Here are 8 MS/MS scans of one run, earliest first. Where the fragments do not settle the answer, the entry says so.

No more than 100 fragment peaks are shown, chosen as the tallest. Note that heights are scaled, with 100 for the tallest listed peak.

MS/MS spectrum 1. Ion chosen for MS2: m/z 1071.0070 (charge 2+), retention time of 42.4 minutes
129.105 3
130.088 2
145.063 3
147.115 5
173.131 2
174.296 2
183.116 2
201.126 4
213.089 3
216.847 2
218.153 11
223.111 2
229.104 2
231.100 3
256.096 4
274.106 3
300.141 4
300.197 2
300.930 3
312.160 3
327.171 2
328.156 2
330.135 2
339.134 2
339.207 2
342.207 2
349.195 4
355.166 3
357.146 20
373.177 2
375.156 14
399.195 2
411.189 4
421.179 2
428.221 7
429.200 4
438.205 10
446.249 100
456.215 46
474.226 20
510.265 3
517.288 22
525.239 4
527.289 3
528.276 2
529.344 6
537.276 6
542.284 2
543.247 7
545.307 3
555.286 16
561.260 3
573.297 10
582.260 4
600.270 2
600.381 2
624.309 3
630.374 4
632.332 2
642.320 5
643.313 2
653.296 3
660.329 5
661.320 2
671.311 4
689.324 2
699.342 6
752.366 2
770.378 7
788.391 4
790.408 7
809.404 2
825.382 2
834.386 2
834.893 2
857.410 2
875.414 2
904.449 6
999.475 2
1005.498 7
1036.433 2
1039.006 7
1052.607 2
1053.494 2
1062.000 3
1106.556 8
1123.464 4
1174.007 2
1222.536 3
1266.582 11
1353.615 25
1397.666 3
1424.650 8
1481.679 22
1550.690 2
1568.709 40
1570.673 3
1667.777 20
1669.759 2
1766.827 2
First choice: GSETVVSGASC(+57.02)TTNC(+57.02)LAPMAK (near certain, 99%)
Precursor error: +18.5 ppm
Peak annotations: [(446.25, "y4"), (456.22, "b5-H2O"), (1568.71, "y15"), (1353.62, "y12"), (1481.68, "y14"), (517.29, "y5"), (474.23, "b5"), (357.15, "b4-H2O"), (1667.78, "y16"), (555.29, "b6-H2O"), (375.16, "b4"), (218.15, "y2"), (1266.58, "y11"), (573.30, "b6"), (1106.56, "y10"), (1424.65, "y13"), (1005.50, "y9"), (790.41, "y7"), (770.38, "b9-H2O"), (699.34, "b8-H2O"), (904.45, "y8"), (642.32, "b7-H2O"), (147.12, "y1"), (660.33, "b7"), (201.13, "y2-NH3"), (788.39, "b9"), (630.37, "y6"), (256.10, "b3-H2O"), (300.14, "internal-APM"), (349.20, "y3"), (213.09, "internal-ET-H2O"), (1062.00, "parent-H2O 2+"), (274.11, "b3"), (145.06, "b2"), (129.11, "y1-H2O"), (231.10, "internal-ET"), (1550.69, "y15-H2O"), (229.10, "internal-PM"), (825.38, "y16-H2O 2+"), (130.09, "y1-NH3"), (857.41, "b10-H2O"), (834.89, "y16 2+ isotope"), (834.39, "y16 2+"), (632.33, "a7"), (300.20, "internal-TVV")]

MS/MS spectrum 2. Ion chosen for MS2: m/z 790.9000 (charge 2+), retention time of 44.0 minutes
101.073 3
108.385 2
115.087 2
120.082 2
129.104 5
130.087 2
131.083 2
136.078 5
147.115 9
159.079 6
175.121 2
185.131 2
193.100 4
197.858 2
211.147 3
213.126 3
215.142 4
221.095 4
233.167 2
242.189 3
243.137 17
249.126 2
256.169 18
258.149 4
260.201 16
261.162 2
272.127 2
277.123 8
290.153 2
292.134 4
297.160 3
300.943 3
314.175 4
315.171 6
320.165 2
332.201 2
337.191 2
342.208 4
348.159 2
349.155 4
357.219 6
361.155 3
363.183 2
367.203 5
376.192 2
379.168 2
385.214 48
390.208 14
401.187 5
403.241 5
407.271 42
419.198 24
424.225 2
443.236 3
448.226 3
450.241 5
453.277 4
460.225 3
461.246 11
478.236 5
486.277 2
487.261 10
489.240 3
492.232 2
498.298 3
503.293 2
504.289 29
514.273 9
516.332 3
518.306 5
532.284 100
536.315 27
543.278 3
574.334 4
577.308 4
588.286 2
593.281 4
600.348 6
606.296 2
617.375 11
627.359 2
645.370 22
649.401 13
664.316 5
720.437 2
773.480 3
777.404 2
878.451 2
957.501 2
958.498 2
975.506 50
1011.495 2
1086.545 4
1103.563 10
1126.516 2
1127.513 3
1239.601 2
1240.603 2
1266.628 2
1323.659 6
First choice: SAVGYQPTLATEMGR (near certain, 99%)
Precursor error: +12.0 ppm; Species: Brochothrix thermosphacta
Peak annotations: [(975.51, "y9"), (1103.56, "y10"), (1323.66, "y12"), (315.17, "b4"), (159.08, "b2"), (664.32, "y6"), (136.08, "Imm-Y"), (478.24, "b5"), (450.24, "a5"), (258.15, "b3"), (593.28, "y5"), (1086.55, "y10-NH3"), (101.07, "Imm-Q"), (543.28, "y10-H2O 2+"), (297.16, "b4-H2O"), (460.23, "b5-H2O"), (363.18, "y3"), (1266.63, "y11"), (878.45, "y8"), (131.08, "a2"), (958.50, "y9-H2O isotope"), (588.29, "b6-H2O"), (957.50, "y9-H2O"), (606.30, "b6"), (175.12, "y1"), (777.40, "y7"), (492.23, "y4")]

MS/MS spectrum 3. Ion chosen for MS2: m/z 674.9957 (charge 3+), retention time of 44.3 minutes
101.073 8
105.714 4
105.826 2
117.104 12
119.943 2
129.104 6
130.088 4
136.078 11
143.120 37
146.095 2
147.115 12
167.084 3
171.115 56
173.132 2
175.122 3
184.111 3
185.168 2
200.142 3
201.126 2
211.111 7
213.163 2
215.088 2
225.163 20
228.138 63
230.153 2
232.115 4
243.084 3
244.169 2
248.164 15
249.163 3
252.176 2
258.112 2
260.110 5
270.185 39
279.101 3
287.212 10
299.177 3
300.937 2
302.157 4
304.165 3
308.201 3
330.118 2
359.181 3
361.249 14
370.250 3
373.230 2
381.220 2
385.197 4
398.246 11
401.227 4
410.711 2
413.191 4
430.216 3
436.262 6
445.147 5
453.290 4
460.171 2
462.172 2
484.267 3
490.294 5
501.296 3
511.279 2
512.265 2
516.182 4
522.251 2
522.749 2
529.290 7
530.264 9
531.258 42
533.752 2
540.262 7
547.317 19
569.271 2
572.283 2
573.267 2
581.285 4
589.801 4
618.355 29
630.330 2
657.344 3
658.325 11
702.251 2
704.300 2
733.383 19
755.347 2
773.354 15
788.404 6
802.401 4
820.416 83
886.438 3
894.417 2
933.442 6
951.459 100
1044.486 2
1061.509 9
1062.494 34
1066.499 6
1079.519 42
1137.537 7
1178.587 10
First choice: not identified

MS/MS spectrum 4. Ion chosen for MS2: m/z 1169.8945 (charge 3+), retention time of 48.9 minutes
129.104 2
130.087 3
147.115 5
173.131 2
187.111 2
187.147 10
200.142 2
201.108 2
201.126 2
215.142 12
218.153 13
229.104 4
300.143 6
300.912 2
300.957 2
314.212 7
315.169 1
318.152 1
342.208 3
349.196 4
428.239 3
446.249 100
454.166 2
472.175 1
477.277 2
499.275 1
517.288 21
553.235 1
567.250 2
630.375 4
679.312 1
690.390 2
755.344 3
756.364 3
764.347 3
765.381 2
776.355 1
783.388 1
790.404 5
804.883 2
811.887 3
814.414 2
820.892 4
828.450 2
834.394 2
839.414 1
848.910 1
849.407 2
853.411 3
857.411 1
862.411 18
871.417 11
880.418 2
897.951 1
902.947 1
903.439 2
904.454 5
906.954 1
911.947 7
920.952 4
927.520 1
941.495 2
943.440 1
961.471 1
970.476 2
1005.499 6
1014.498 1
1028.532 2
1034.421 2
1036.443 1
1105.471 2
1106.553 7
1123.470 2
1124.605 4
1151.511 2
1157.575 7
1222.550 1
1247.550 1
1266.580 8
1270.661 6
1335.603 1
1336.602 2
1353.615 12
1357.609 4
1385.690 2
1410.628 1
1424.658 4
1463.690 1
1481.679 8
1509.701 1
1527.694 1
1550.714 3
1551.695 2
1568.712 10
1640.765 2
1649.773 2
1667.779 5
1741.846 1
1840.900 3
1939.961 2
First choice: TIVYNVNHSELDGS(-18.01)ETVVSGASC(+57.02)TTNC(+57.02)LAPMAK (toss-up, 45%) / TIVYNVNHSELDGSE(-18.01)TVVSGASC(+57.02)TTNC(+57.02)LAPMAK (long shot, 35%)
Localization is not certain.
Peak annotations (first sequence): [(446.25, "y4"), (517.29, "y5"), (862.41, "b16-H2O 2+"), (218.15, "y2"), (1353.62, "y12"), (215.14, "b2"), (871.42, "b16 2+"), (1568.71, "y15"), (187.15, "a2"), (1481.68, "y14"), (1266.58, "y11"), (314.21, "b3"), (1106.55, "y10"), (1157.58, "b10"), (911.95, "b17-H2O 2+"), (1005.50, "y9"), (300.14, "internal-APM"), (1270.66, "b11"), (904.45, "y8"), (1667.78, "y16"), (790.40, "y7"), (147.12, "y1"), (349.20, "y3"), (820.89, "b15 2+"), (229.10, "internal-PM"), (630.38, "y6"), (1424.66, "y13"), (920.95, "b17 2+"), (811.89, "b15-H2O 2+"), (1840.90, "b17"), (428.24, "y4-H2O"), (756.36, "b14 2+"), (130.09, "y1-NH3"), (1551.70, "y15-NH3"), (129.10, "y1-H2O"), (201.11, "internal-PM-CO"), (1640.77, "b15"), (200.14, "y2-H2O"), (1939.96, "b18"), (941.50, "b8"), (201.13, "y2-NH3"), (187.11, "internal-VS"), (1336.60, "y12-H2O isotope"), (1028.53, "b9"), (1385.69, "b12"), (477.28, "b4"), (690.39, "b6"), (834.39, "y16 2+"), (1649.77, "y16-H2O"), (1335.60, "y12-H2O"), (315.17, "internal-VSGA")]

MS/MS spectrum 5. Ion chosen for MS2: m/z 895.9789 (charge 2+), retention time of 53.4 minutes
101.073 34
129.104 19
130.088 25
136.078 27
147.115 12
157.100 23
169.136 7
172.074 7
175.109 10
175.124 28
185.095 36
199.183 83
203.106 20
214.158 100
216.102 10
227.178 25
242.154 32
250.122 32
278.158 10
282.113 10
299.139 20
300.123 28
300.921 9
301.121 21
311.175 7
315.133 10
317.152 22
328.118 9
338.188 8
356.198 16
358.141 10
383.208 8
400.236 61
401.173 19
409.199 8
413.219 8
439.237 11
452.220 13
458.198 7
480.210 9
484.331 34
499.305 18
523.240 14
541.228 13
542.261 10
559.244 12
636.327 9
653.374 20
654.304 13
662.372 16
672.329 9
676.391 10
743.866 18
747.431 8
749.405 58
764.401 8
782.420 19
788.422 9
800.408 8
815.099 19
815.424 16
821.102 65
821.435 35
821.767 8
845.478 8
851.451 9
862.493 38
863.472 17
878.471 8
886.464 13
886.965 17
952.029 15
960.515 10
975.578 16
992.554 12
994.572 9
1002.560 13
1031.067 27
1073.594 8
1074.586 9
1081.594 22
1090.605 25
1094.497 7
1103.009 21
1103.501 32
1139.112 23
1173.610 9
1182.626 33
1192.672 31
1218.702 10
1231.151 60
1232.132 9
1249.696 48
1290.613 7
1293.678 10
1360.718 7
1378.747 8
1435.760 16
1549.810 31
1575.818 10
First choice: (+57.02)-AINGEGPTVIETLTYR (likely, 75%)
Peak annotations: [(214.16, "a2"), (1249.70, "y11"), (101.07, "a1"), (242.15, "b2"), (1549.81, "y14"), (1192.67, "y10"), (175.12, "y1"), (136.08, "Imm-Y"), (301.12, "internal-NGE"), (653.37, "y5"), (782.42, "y6"), (886.97, "parent-H2O 2+"), (1435.76, "y13"), (356.20, "b3"), (439.24, "y3"), (358.14, "internal-NGEG"), (542.26, "b5"), (994.57, "y8"), (1378.75, "y12"), (878.47, "y7-NH3"), (764.40, "y6-H2O"), (338.19, "y2"), (413.22, "b4"), (1360.72, "y12-H2O")]

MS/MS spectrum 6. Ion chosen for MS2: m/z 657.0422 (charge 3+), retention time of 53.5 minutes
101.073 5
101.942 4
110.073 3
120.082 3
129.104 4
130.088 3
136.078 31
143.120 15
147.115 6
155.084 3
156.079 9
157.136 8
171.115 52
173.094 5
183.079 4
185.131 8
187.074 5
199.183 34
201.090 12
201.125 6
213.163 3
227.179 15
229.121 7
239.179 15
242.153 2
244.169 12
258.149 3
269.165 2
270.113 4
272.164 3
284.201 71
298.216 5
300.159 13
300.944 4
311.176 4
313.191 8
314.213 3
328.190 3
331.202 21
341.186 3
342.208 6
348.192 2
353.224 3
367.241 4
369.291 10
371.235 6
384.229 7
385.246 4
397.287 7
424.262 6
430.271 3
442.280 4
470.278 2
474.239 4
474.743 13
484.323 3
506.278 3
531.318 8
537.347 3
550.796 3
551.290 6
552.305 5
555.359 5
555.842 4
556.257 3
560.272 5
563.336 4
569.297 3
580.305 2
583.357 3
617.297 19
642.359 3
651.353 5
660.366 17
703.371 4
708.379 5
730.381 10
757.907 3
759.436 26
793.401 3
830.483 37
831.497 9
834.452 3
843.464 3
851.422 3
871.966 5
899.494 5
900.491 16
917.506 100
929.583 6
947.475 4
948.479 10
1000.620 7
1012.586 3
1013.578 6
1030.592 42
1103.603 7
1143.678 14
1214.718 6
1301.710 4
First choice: LIDIVNPTPK(+57.02)TVDSLMR (long shot, 30%) / LIDIVNPTPKTVD(+57.02)SLMR (long shot, 5%)
Localization is not certain.
Peak annotations (first sequence): [(199.18, "a2"), (227.18, "b2"), (1103.60, "y9"), (342.21, "b3"), (871.97, "y15 2+"), (552.31, "y9 2+"), (708.38, "y12 2+"), (651.35, "y11 2+"), (1301.71, "y11"), (642.36, "y11-H2O 2+"), (506.28, "y4"), (757.91, "y13 2+"), (314.21, "a3")]

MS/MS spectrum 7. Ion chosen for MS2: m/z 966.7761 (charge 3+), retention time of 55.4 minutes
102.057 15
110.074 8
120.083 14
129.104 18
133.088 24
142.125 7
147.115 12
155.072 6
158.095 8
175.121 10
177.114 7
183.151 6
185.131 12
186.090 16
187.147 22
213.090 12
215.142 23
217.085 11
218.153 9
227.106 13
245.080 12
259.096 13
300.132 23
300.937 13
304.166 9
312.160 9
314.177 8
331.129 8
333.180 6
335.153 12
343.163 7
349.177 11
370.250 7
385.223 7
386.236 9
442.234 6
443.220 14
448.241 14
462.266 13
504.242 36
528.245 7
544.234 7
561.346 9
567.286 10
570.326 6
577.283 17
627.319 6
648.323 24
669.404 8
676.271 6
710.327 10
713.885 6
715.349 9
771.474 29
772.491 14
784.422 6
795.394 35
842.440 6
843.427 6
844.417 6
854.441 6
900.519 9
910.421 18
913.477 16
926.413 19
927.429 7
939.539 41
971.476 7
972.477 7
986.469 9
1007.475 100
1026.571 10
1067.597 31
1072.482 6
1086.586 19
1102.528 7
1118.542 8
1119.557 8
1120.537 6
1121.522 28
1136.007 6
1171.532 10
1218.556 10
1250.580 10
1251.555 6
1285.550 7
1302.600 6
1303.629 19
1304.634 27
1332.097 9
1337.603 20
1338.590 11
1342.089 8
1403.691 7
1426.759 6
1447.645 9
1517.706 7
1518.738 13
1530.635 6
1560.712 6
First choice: LTDC(+57.02)DAIHPGYGFLSENPDFAEIC(+57.02)R via the M+1 peak (very likely, 85%)
Species: Brochothrix thermosphacta
Peak annotations: [(1007.48, "y8"), (504.24, "y8 2+"), (795.39, "y6"), (1121.52, "y9"), (648.32, "y5"), (215.14, "b2"), (187.15, "a2"), (1337.60, "y11"), (926.41, "b8"), (910.42, "y7"), (577.28, "y4"), (102.06, "Imm-E"), (120.08, "Imm-F"), (448.24, "y3"), (335.15, "y2"), (175.12, "y1"), (1250.58, "y10"), (312.16, "b3-H2O"), (986.47, "y17 2+"), (1447.65, "b13"), (331.13, "internal-SEN"), (1342.09, "y23 2+"), (110.07, "Imm-H"), (314.18, "internal-AEI"), (158.10, "y1-NH3"), (1102.53, "y19-H2O 2+"), (676.27, "b6")]

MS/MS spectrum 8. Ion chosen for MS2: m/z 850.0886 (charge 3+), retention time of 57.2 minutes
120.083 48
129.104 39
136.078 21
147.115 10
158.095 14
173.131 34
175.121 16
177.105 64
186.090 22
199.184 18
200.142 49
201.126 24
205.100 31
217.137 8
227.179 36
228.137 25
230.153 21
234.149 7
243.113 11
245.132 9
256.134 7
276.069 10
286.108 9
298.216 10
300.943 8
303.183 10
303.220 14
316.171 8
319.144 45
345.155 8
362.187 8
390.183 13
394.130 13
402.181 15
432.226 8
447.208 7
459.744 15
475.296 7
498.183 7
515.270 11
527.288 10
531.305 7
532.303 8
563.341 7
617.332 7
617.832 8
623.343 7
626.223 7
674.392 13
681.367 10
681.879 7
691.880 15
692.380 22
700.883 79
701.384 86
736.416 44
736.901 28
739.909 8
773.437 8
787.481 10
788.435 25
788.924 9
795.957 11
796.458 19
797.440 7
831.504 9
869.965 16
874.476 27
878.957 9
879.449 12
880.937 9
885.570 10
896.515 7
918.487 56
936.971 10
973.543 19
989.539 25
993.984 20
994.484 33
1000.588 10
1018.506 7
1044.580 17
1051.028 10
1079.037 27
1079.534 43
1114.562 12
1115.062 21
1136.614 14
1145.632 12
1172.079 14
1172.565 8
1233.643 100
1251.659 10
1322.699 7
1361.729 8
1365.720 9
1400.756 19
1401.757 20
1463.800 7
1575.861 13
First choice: GFNAGIDDYMTKPFAPEELQFR via the M+2 peak (very likely, 90%)
Peak annotations: [(1233.64, "y10"), (177.11, "a2"), (918.49, "y7"), (120.08, "Imm-F"), (319.14, "b3"), (1079.53, "y18 2+ isotope"), (994.48, "y16 2+ isotope"), (205.10, "b2"), (1079.04, "y18 2+"), (692.38, "y5"), (136.08, "Imm-Y"), (1115.06, "y19 2+ isotope"), (993.98, "y16 2+"), (175.12, "y1"), (459.74, "y7 2+"), (158.10, "y1-NH3"), (390.18, "b4"), (394.13, "internal-DDY"), (1114.56, "y19 2+"), (243.11, "internal-NAG"), (681.37, "y11 2+"), (878.96, "y14 2+"), (617.83, "y10 2+ isotope"), (362.19, "a4"), (1361.73, "y11"), (316.17, "internal-PFA"), (447.21, "b5"), (563.34, "y4"), (617.33, "y10 2+")]

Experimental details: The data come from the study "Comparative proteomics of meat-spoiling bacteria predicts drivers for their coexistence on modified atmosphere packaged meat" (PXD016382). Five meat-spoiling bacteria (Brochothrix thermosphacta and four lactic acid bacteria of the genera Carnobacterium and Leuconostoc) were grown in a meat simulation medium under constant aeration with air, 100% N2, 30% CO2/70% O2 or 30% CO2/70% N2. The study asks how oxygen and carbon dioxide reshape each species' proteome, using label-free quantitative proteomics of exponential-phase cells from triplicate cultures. Sample conditions: material: bacterial cells; medium: meat simulation medium; time: exponential growth phase. The enzyme used for digestion was trypsin. These are HCD spectra acquired on Q Exactive HF-X.